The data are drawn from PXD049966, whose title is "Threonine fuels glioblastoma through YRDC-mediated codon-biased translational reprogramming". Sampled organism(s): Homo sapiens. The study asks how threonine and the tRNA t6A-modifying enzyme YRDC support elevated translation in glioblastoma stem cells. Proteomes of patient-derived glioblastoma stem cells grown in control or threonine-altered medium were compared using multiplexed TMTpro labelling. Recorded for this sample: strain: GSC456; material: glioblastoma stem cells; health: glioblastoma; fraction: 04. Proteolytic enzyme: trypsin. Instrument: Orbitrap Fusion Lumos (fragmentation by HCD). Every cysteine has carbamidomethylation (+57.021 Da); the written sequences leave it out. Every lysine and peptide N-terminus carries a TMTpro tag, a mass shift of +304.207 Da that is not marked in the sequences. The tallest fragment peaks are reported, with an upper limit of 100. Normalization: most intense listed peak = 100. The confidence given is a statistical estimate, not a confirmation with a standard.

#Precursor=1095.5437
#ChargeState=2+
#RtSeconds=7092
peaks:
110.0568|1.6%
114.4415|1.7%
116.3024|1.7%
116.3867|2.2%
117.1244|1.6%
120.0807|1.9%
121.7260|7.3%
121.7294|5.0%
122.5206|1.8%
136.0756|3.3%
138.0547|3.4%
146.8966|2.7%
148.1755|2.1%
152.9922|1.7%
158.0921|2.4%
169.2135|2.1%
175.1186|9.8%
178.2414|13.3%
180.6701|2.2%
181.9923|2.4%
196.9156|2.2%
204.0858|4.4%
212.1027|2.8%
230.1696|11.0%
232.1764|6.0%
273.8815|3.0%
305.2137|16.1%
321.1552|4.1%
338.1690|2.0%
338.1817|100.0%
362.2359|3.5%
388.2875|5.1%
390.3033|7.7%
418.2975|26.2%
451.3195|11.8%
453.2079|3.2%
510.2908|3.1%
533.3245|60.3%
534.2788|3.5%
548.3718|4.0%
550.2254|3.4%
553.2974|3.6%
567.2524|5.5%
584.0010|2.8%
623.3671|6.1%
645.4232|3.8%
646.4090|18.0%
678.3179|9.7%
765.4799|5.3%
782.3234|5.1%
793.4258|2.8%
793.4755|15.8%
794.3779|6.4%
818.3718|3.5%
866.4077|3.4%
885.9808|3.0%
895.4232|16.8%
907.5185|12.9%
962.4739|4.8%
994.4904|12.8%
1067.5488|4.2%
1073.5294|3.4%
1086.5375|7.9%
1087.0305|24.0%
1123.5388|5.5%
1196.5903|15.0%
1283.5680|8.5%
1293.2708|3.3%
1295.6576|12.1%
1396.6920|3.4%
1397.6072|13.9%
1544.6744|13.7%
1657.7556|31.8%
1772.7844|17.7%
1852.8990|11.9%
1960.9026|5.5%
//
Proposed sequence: LDLFNCEVTNLNDYR
Certainty: firm, 99%
Next best: none found
Modifications: only the fixed ones
Elemental formula: C89[13C]7H149N23[15N]2O31S
Theoretical neutral mass: 2189.0748 Da
Share of listed intensity explained: 74%
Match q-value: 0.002
Measured neutral mass: 2189.073 Da
Cleavage: one end was not made by the enzyme
Order not fixed by the main ion series: N10-L11
Matched peaks: immonium F = 120.0807 | immonium Y = 136.0756 | y1-NH3 = 158.0921 | y1 = 175.1186 | tag ion = 305.2137 | y2-NH3 = 321.1552 | y2 = 338.1817 | a1 = 390.3033 | b1 = 418.2975 | y3 = 453.2079 | b2 = 533.3245 | y4-NH3 = 550.2254 | y4 = 567.2524 | b3 = 646.4090 | a4 = 765.4799 | b4 = 793.4755 | y6 = 794.3779 | y7 = 895.4232 | b5 = 907.5185 | y8 = 994.4904 | b6 = 1067.5488 | precursor-H2O++ = 1086.5375 | precursor-NH3++ = 1087.0305 | y9 = 1123.5388 | b7 = 1196.5903 | y10 = 1283.5680 | b8 = 1295.6576 | y11 = 1397.6072 | y12 = 1544.6744 | y13 = 1657.7556 | y14 = 1772.7844 | b13 = 1852.8990